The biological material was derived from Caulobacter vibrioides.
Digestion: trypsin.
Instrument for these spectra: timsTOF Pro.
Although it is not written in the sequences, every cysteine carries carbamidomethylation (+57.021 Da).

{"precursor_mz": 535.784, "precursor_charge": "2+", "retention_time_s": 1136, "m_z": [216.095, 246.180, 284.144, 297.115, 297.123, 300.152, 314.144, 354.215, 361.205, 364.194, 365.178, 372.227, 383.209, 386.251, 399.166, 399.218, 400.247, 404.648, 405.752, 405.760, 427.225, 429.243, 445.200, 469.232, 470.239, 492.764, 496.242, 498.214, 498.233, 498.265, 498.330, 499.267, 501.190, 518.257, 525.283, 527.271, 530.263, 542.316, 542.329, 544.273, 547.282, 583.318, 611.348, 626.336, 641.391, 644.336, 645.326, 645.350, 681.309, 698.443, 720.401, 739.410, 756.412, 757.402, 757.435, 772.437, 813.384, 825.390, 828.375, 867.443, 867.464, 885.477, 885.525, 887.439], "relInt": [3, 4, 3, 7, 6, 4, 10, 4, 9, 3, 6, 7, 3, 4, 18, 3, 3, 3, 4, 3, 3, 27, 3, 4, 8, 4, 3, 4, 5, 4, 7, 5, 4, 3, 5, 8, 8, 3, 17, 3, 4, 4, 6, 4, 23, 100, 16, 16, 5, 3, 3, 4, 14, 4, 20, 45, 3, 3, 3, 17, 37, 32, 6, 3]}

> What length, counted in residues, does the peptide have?
It has 9 residues.

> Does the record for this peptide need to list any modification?
No modifications to list.

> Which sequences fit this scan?
GQQLPWDVK
Chance of being right: 99%

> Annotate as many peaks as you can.
246.180 -> y2; 297.123 -> b3-17; 314.144 -> b3; 361.205 -> y3; 399.166 -> internal PWD; 427.225 -> b4; 498.233 -> internal PWDV; 498.265 -> y8-18(2+); 527.271 -> precursor-17(2+); 530.263 -> y4-17; 547.282 -> y4; 626.336 -> y5-18; 644.336 -> y5; 739.410 -> y6-18; 757.435 -> y6; 825.390 -> b7; 867.464 -> y7-18; 885.477 -> y7

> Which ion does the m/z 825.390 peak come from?
The peak at m/z 825.390 is assigned to b7, which represents the first 7 residues (GQQLPWD), charge 1+.

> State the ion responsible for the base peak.
At m/z 644.336: y5, corresponding to the last 5 residues (PWDVK), charge 1+.

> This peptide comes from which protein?
TonB-dependent receptor (CA606_02345, A0A290MQV3), residues 821 to 829 (other genes whose proteins hold it: 1).